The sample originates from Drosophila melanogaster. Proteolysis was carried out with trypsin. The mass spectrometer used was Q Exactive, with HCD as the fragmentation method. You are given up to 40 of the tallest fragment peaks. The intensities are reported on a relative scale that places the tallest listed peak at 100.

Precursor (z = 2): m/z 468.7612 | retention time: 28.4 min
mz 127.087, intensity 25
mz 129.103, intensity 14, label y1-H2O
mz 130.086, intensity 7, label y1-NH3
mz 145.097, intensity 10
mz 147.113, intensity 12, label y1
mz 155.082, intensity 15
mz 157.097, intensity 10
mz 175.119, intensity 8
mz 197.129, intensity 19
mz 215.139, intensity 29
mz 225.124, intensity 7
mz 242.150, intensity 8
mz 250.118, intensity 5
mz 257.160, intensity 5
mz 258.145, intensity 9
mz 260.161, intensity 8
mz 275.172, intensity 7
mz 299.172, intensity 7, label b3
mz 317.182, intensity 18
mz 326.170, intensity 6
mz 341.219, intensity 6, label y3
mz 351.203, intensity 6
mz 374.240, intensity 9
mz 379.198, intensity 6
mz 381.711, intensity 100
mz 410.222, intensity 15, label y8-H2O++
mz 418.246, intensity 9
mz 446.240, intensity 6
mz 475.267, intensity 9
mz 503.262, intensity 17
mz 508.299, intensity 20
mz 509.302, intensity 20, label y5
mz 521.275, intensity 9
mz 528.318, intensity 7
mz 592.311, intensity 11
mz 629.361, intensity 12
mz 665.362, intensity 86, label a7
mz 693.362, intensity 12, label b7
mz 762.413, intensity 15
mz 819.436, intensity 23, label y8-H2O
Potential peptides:
1. VAQEPAPPK | moderate, 80%